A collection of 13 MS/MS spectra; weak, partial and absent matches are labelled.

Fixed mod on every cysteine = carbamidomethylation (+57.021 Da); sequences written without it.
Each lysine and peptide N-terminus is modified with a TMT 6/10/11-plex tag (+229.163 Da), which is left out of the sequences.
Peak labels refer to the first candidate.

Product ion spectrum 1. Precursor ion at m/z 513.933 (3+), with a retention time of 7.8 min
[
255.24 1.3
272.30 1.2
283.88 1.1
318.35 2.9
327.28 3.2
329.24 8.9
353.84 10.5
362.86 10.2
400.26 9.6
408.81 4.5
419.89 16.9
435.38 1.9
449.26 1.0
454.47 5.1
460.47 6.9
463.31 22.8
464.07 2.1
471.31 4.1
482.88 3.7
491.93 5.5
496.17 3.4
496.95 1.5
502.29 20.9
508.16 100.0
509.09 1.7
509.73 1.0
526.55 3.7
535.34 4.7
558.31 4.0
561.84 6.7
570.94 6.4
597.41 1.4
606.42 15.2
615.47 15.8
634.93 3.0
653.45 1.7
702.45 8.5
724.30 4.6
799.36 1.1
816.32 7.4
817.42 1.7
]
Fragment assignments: y3 at 329.24, y4 at 400.26, y5 at 471.31, y6 at 558.31, y7 at 615.47, y8 at 702.45, y9 at 816.32, y9++ at 408.81, b5++ at 327.28, b6 at 724.30, b6++ at 362.86, b7++ at 419.89, b8++ at 463.31, b9++ at 491.93, b10++ at 535.34, b11++ at 570.94, b12++ at 606.42, b13++ at 634.93, b6-H2O++ at 353.84, b9-H2O++ at 482.88, b11-H2O++ at 561.84, parent-H2O+++ at 508.16, y9 M+1 at 817.42
Candidates, best first:
  HAAGSANSGSAAGPR: near certain, 99%
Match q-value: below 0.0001 | Protein's organism: Mus musculus

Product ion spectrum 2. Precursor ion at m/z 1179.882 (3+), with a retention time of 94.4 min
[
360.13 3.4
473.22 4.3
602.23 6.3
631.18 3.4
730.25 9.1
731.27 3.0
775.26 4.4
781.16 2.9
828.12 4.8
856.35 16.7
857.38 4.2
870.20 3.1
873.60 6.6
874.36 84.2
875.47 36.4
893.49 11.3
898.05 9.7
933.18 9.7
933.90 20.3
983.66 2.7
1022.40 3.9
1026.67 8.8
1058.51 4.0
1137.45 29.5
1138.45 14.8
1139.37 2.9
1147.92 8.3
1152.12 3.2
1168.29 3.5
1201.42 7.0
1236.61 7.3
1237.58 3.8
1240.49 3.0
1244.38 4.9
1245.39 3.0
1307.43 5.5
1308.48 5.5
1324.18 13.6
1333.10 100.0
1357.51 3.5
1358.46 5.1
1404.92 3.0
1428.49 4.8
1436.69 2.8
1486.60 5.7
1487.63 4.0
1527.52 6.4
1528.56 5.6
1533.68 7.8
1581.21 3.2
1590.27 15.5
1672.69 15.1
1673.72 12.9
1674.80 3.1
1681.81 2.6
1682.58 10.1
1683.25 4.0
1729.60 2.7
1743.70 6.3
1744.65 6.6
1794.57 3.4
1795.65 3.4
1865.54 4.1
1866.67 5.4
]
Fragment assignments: y3 at 360.13, y4 at 473.22, y5 at 602.23, y6 at 730.25, y7 at 893.49, y8 at 1022.40, y9 at 1137.45, y10 at 1236.61, y11 at 1307.43, y12 at 1436.69, y16 at 1794.57, y16++ at 898.05, y17++ at 933.90, y19++ at 1026.67, y21++ at 1147.92, y23++ at 1240.49, b5 at 775.26, b6 at 874.36, b8 at 1058.51, b10 at 1244.38, b11 at 1358.46, b12 at 1486.60, b14 at 1672.69, b15 at 1743.70, b30++ at 1682.58, b6-H2O at 856.35, y6 M+1 at 731.27, b6-H2O M+1 at 857.38, b6 M+1 at 875.47, y9 M+1 at 1138.45, y10 M+1 at 1237.58, b10 M+1 at 1245.39, y11 M+1 at 1308.48, b12 M+1 at 1487.63, b14 M+1 at 1673.72, b15 M+1 at 1744.65, y16 M+1 at 1795.65
Candidates, best first:
  VTEESVPSGENQSVAGGDEEAVDEYQELNAR: near certain, 99%
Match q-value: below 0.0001 | Protein's organism: Mus musculus

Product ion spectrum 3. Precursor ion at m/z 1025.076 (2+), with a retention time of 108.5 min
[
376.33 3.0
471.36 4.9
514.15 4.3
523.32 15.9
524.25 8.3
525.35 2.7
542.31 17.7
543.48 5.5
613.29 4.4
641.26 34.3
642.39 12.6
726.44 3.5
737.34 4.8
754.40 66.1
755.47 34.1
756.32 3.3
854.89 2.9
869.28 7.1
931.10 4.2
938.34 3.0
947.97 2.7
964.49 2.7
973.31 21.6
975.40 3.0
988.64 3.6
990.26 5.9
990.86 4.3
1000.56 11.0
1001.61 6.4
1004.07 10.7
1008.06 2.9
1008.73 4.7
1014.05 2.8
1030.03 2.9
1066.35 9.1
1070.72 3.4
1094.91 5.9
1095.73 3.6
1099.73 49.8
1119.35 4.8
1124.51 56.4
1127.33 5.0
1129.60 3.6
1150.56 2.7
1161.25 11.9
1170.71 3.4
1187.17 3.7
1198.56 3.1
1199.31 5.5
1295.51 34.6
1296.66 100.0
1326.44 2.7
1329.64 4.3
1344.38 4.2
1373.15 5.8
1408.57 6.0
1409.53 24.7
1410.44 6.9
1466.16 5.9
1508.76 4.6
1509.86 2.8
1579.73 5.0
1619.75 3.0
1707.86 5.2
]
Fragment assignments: y10 at 1198.56, y11 at 1295.51, y12 at 1408.57, b3 at 542.31, b4 at 641.26, b5 at 754.40, b5-NH3 at 737.34, a3 at 514.15, a5 at 726.44, b3 M+1 at 543.48, b4 M+1 at 642.39, b5 M+1 at 755.47
Candidates, best first:
  LQAVLPPAVWNAEQQR: very likely, 90%
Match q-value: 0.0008 | Protein's organism: Mus musculus

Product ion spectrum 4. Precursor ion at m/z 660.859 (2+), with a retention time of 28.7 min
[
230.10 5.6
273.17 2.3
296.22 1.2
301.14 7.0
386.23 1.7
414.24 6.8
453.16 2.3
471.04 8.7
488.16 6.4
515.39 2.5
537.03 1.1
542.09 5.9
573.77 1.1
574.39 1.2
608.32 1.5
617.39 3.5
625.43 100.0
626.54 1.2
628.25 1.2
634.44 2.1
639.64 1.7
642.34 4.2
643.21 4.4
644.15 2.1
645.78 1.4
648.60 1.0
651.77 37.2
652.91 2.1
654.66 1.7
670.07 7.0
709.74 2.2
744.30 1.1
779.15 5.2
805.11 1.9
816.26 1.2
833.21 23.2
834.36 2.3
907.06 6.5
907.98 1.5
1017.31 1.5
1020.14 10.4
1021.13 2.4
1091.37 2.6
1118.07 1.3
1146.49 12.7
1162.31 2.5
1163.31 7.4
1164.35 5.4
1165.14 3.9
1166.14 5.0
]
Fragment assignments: y4 at 488.16, y6 at 779.15, y7 at 907.06, y8 at 1020.14, b1 at 301.14, b2 at 414.24, b3 at 542.09, b4 at 670.07, b5 at 833.21, b7 at 1017.31, b8 at 1146.49, y4-NH3 at 471.04, a1 at 273.17, parent-H2O++ at 651.77, b5 M+1 at 834.36, y7 M+1 at 907.98, y8 M+1 at 1021.13
Candidates, best first:
  ALQQYPSER: near certain, 99%
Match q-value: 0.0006 | Protein's organism: Mus musculus

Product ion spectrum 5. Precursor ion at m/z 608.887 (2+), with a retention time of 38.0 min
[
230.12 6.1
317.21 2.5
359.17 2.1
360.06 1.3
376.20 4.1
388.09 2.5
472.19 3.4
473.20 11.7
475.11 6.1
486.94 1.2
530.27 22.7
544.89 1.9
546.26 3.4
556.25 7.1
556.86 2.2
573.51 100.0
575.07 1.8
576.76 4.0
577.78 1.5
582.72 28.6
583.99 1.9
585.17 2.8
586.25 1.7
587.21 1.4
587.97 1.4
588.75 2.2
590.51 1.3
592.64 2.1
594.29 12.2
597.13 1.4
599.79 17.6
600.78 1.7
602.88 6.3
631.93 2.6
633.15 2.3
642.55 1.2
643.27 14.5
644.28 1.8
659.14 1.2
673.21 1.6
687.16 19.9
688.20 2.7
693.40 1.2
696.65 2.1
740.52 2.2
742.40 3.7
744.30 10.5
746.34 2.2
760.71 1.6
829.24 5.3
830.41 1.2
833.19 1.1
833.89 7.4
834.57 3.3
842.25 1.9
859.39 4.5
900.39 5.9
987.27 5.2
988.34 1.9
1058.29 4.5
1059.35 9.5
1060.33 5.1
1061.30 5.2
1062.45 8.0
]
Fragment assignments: y1 at 376.20, y2 at 473.20, y3 at 530.27, y4 at 643.27, y5 at 742.40, y7 at 900.39, b2 at 388.09, b3 at 475.11, b5 at 687.16, b6 at 744.30, y1-NH3 at 359.17, b4-H2O at 556.25, a4 at 546.26, parent-H2O++ at 599.79, y4 M+1 at 644.28, b5 M+1 at 688.20
Candidates, best first:
  SASVLGPK: near certain, 99%
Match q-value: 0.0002 | Protein's organism: Mus musculus

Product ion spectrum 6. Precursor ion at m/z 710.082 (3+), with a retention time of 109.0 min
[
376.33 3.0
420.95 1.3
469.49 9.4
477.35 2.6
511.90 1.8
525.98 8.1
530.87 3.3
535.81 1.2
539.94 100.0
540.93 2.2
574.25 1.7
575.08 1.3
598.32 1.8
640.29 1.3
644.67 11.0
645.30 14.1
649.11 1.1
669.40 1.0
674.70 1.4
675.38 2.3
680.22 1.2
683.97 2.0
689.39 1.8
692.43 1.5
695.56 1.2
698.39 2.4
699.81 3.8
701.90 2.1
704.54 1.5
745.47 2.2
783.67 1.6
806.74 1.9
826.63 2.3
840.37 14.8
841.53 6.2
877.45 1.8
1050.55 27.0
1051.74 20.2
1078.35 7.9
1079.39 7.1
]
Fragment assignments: y1 at 376.33, y2 at 477.35, y7 at 1078.35, y7++ at 539.94, y9++ at 645.30, b6 at 840.37, b7++ at 469.49, b8 at 1050.55, b8++ at 525.98, b13++ at 826.63, y7-H2O++ at 530.87, b6 M+1 at 841.53, b8 M+1 at 1051.74
Candidates, best first:
  VIGVLEPLPPEDYTK: very likely, 90%
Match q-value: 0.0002 | Protein's organism: Mus musculus

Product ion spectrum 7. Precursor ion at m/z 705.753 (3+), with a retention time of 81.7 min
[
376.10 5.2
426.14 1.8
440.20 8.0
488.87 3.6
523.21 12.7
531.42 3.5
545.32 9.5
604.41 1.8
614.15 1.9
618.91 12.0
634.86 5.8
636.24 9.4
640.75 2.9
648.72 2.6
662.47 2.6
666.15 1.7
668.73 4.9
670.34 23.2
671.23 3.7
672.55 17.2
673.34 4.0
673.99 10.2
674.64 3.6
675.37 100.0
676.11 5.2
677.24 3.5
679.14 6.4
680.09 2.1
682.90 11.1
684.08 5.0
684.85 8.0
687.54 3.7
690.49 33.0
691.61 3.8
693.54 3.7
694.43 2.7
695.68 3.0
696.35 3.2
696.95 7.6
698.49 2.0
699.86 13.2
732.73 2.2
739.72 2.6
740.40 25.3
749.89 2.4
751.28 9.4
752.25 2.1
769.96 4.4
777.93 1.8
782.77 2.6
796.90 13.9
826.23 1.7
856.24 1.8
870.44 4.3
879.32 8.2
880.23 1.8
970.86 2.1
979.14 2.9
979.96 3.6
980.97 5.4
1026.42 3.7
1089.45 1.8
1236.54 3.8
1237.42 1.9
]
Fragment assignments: y2 at 523.21, y3 at 636.24, y4 at 751.28, y6 at 1026.42, b5 at 1089.45, b5++ at 545.32, b7++ at 682.90, b8++ at 740.40, b9++ at 796.90, b10++ at 870.44, b7-H2O++ at 673.99, y5++ or b3++ at 440.20, b6++ or y8++ at 618.91, y5 or b3 at 879.32, parent-H2O+++ at 699.86, y4 M+1 at 752.25
Candidates, best first:
  KYEPIFQDIFK: near certain, 99%
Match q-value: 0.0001 | Protein's organism: Mus musculus

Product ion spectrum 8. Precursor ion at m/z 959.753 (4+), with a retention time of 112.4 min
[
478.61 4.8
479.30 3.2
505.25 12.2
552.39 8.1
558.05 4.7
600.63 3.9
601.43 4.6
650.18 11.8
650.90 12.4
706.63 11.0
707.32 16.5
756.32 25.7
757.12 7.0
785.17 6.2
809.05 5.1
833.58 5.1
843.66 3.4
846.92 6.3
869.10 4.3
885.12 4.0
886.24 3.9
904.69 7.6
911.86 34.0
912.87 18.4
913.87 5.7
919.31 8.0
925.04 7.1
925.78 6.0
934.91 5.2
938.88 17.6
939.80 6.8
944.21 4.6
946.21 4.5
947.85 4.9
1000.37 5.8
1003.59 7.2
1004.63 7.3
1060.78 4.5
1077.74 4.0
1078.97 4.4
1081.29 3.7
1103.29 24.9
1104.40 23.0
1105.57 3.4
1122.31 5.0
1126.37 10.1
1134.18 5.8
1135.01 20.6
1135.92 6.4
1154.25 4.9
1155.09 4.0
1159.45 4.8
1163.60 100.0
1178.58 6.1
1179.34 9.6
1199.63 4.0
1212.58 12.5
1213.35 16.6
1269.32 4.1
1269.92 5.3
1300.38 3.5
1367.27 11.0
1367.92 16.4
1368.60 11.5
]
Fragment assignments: y18++ at 946.21, y21++ at 1135.01, y23++ at 1212.58, y24++ at 1269.32, y26++ at 1367.27, y26+++ at 911.86, b5 at 756.32, b8++ at 552.39, b5 M+1 at 757.12
Candidates, best first:
  QLSPTEAFPVLVGDM[Oxidation]DNSGSLNAQVIHQLSPGLR: very likely, 90%
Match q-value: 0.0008 | Protein's organism: Mus musculus

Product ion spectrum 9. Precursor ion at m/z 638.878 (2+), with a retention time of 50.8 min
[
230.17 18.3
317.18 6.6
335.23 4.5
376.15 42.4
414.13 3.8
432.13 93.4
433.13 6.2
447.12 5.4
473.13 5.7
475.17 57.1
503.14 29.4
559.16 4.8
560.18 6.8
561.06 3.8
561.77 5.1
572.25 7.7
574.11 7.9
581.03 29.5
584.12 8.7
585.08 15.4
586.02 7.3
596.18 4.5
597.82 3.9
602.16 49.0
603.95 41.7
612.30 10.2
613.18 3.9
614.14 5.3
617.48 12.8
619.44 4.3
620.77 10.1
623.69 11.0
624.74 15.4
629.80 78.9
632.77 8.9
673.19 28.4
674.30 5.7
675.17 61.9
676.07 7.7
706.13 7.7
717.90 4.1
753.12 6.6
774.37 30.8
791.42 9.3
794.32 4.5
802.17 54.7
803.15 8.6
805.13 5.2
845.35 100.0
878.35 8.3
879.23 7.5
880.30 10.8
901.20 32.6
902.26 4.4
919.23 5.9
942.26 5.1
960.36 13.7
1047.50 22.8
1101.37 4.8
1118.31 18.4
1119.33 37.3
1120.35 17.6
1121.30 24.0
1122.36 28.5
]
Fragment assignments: y1 at 376.15, y2 at 475.17, y4 at 675.17, y5 at 774.37, y6 at 845.35, y7 at 960.36, b1 at 317.18, b2 at 432.13, b3 at 503.14, b4 at 602.16, b5 at 673.19, b6 at 802.17, b7 at 901.20, b4-H2O at 584.12, parent-H2O++ at 629.80, b2 M+1 at 433.13, b5 M+1 at 674.30, y4 M+1 at 676.07, b6 M+1 at 803.15, b7 M+1 at 902.26
Candidates, best first:
  SDAVAEVK: near certain, 99%
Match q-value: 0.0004

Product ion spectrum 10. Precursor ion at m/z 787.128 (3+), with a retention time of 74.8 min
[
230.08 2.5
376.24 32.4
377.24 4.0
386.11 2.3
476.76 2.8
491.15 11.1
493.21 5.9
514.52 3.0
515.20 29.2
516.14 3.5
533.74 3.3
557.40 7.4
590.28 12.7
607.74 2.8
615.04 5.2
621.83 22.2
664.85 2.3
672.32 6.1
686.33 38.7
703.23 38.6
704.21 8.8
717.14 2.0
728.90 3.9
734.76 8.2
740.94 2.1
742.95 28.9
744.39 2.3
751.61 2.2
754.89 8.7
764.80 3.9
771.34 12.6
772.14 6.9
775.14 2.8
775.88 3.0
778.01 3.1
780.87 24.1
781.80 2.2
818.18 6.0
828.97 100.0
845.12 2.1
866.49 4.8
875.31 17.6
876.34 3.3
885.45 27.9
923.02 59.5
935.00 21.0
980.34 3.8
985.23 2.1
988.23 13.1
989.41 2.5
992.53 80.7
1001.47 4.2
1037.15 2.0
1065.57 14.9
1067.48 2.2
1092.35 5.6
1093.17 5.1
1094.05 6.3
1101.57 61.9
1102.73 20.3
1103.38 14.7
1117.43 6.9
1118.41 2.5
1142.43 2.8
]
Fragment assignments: y1 at 376.24, y2 at 491.15, y3 at 590.28, y4 at 703.23, y6 at 875.31, y7 at 988.23, y8 at 1117.43, y11++ at 866.49, y12++ at 923.02, y13++ at 980.34, b3 at 515.20, b5++ at 493.21, b6++ at 557.40, b7++ at 621.83, b8++ at 686.33, b9++ at 742.95, b10++ at 771.34, b11++ at 828.97, b12++ at 885.45, b13++ at 935.00, b14++ at 992.53, y1 M+1 at 377.24, b3 M+1 at 516.14, y4 M+1 at 704.21, y6 M+1 at 876.34, y7 M+1 at 989.41, y8 M+1 at 1118.41
Candidates, best first:
  GLDIKQEELGDLVDK: near certain, 99%
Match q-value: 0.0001 | Protein's organism: Mus musculus

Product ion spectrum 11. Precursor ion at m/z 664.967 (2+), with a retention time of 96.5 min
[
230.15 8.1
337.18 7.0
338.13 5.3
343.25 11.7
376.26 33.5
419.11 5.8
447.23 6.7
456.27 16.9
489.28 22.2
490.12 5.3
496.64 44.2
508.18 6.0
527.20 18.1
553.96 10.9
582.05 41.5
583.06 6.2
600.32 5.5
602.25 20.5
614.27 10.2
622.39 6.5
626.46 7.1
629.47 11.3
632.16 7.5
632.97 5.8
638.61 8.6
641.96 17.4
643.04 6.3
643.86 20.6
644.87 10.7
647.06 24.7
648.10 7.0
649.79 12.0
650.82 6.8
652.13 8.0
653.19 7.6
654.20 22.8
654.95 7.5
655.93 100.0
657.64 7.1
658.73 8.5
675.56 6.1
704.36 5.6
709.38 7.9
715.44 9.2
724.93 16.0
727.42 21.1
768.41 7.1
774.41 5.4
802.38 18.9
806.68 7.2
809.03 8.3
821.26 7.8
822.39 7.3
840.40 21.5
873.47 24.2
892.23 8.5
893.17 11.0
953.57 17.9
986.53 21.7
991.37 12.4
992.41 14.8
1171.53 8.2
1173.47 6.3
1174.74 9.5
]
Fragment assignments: y1 at 376.26, y2 at 489.28, y3 at 602.25, y4 at 715.44, y5 at 802.38, y6 at 873.47, y7 at 986.53, b1 at 343.25, b2 at 456.27, b3 at 527.20, b4 at 614.27, b5 at 727.42, b6 at 840.40, b7 at 953.57, b5-H2O at 709.38, parent-H2O++ at 655.93, y2 M+1 at 490.12
Candidates, best first:
  LLASLLIK: toss-up, 50%
  LLASILLK: toss-up, 50%
The sequence fits with Ile and with Leu.

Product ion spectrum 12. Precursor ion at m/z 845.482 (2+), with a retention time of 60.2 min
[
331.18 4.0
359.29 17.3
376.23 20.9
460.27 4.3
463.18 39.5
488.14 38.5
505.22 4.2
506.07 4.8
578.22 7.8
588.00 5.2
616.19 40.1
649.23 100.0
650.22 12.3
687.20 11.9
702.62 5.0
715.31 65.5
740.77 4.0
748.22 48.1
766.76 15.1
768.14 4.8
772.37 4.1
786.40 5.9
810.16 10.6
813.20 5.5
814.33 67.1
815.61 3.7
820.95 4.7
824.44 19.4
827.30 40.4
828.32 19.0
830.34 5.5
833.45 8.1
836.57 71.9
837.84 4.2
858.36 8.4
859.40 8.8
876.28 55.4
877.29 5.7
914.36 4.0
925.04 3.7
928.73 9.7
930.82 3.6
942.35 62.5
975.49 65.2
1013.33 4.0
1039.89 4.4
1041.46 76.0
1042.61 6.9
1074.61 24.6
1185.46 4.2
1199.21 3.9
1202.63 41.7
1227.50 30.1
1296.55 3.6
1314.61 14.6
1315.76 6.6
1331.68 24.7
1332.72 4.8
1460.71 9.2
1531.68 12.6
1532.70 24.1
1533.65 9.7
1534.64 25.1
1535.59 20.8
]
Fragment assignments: y1 at 376.23, y2 at 463.18, y3 at 649.23, y4 at 748.22, y5 at 876.28, y6 at 975.49, y7 at 1074.61, y8 at 1202.63, y9 at 1331.68, b2 at 488.14, b3 at 616.19, b4 at 715.31, b5 at 814.33, b6 at 942.35, b7 at 1041.46, b8 at 1227.50, b9 at 1314.61, y5-H2O at 858.36, y5-NH3 at 859.40, b9-H2O at 1296.55, a1 at 331.18, a2 at 460.27, a4 at 687.20, a5 at 786.40, a6 at 914.36, b1 or y1-NH3 at 359.29, parent-H2O++ at 836.57, y3 M+1 at 650.22, y5 M+1 at 877.29, b7 M+1 at 1042.61, b9 M+1 at 1315.76, y9 M+1 at 1332.72
Candidates, best first:
  EEQVVQVWSK: near certain, 99%
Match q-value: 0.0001 | Protein's organism: Mus musculus

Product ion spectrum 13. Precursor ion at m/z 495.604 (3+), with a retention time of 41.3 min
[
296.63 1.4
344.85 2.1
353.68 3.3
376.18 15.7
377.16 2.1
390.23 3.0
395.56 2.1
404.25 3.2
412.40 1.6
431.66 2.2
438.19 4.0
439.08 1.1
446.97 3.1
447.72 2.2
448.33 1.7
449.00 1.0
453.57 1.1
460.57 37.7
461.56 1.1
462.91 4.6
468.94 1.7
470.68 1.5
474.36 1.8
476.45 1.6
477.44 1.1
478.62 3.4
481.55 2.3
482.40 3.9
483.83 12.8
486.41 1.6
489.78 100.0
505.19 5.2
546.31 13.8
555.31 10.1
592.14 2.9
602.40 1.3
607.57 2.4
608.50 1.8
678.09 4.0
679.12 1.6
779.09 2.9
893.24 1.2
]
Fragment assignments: y1 at 376.18, y2 at 505.19, y3 at 592.14, y4++ at 353.68, b4 at 678.09, b5 at 779.09, b5++ at 390.23, b6++ at 446.97, b8++ at 555.31, b6-H2O++ at 438.19, b7-H2O++ at 481.55, b8-H2O++ at 546.31, parent-H2O+++ at 489.78, y1 M+1 at 377.16, b4 M+1 at 679.12
Candidates, best first:
  SDVFTNSEK: near certain, 99%
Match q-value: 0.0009 | Protein's organism: Mus musculus

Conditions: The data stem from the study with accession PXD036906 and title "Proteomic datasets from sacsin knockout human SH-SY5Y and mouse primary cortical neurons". Source organism: Mus musculus. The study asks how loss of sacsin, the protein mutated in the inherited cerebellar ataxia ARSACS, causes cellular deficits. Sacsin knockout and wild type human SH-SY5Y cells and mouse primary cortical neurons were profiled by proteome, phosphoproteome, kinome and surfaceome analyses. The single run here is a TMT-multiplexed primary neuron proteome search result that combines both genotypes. The protease used was trypsin. Fragmented using CID. Expect fragment mass errors of up to 0.5 m/z.